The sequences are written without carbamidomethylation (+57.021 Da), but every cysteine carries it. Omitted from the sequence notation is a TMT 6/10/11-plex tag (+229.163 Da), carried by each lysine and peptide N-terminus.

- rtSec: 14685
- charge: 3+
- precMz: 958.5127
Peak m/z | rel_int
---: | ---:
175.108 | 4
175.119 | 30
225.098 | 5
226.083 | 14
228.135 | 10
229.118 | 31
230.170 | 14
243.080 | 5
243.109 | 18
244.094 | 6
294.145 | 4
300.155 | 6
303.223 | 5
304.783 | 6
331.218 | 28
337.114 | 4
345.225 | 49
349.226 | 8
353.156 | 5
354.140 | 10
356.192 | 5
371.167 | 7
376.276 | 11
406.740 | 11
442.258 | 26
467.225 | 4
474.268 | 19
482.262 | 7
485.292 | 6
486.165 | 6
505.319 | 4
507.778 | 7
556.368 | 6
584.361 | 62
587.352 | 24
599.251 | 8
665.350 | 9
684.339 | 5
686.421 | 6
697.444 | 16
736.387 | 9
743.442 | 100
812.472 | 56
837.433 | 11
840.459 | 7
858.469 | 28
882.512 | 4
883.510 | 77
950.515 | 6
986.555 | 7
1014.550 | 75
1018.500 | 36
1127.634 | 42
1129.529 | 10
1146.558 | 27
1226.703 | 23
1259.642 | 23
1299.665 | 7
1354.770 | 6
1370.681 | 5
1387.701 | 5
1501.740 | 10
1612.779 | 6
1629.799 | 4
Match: TPGVIDAM[Oxidation]LVQNQLQCN[Deamidated]GVLEGIR with an M+2 precursor [0.90]
PTMs: oxidation on M8 and deamidation on N17
Chemical formula: C119[13C]4H208N33[15N]O40S2
Calculated mass: 2870.4833 Da
Matched intensity: 68%
Cleavages seen: 19 of 23
Precursor neutral mass: 2872.516 Da (M+2 peak)
Annotation: 175.12 = y1, 345.23 = y3, 474.27 = y4, 587.35 = y5, 686.42 = y6, 743.44 = y7, 858.47 = y8, 1018.50 = y9, 1146.56 = y10, 1259.64 = y11, 1387.70 = y12, 1501.74 = y13, 1629.80 = y14, 331.22 = b1, 485.29 = b3, 584.36 = b4, 697.44 = b5, 812.47 = b6, 883.51 = b7, 840.46 = y8-H2O, 1129.53 = y10-NH3, 1370.68 = y12-NH3, 1612.78 = y14-NH3, 303.22 = a1, 556.37 = a4, 228.14 = internal-VQ, 229.12 = internal-ID, 243.11 = internal-QN, 300.16 = internal-IDA, 356.19 = internal-NQL, 371.17 = internal-QNQ, 482.26 = internal-PGVID, 230.17 = cleaved tag

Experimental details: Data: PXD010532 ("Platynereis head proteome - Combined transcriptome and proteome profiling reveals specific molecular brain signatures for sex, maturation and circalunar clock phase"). The specimen is from Platynereis dumerilii. Pools of 6 heads; protein recovered from RNA-column flow-through, acetone precipitation, FASP trypsin digestion, TMT sixplex labelling, multiplexed; nano-RSLC C18 4 h gradient on Q Exactive Orbitrap, data-dependent acquisition. Recorded for this sample: material: head; time: immature; mixed in run: new moon and free-running full moon, immature heads. Proteolysis was carried out with trypsin. Measured on Q Exactive (HCD).